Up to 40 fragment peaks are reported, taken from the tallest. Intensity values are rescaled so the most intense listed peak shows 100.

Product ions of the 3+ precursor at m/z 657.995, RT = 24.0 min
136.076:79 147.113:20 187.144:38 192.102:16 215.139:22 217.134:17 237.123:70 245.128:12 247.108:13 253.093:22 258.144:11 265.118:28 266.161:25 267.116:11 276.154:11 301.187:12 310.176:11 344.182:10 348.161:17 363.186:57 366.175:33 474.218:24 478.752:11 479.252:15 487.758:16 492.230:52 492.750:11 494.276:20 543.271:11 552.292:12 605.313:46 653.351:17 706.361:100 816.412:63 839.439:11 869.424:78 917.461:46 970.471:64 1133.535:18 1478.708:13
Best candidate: LN(+0.98)HKPFTYTYTIESEK
Reliability: probable, 95%
Modified residues: deamidation on N2; Elemental formula: C91H134N20O29; Calculated mass: 1970.9626 Da; Bonds covered: 11 of 15; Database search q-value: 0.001; Source protein: Larval serum protein 1 beta chain (Lsp1beta, P11996); Location: 565-580; Organism: Drosophila melanogaster; Order taken from the database: L1-H3, P5-T7
Explained peaks: y1 +K 147.113 | y2 +E 276.154 | y3 +S 363.186 | y4 +E 492.230 | y5 +I 605.313 | y6 +T 706.361 | y7 +Y 869.424 | y8 +T 970.471 | y9 +Y 1133.535 | y12 +PFT 1478.708 | b3 +LN(+0.98)H 366.175 | b4 +K 494.276 | b7 +PFT 839.439 | y2-H2O 258.144 | y4-H2O 474.218 | b8-H2O++ 492.750 | b9-H2O++ 543.271 | TI-CO internal 187.144 | TI internal 215.139 | PF-CO internal 217.134 | TY-CO internal 237.123 | PF internal 245.128 | TY-H2O internal 247.108 | N(+0.98)H internal 253.093 | TY internal 265.118 | HK internal 266.161 | TIE internal 344.182 | TYTI internal 479.252 | immonium Y 136.076

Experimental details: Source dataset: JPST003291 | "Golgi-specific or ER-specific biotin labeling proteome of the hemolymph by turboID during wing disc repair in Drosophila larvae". The specimen is from Drosophila melanogaster. The sample: material: larval hemolymph; genotype: fat body Mgat2-V5-TurboID (Golgi-targeted); treatment: wing disc ablation. The enzyme used for digestion was trypsin. Note that the data were acquired on Q Exactive with HCD fragmentation.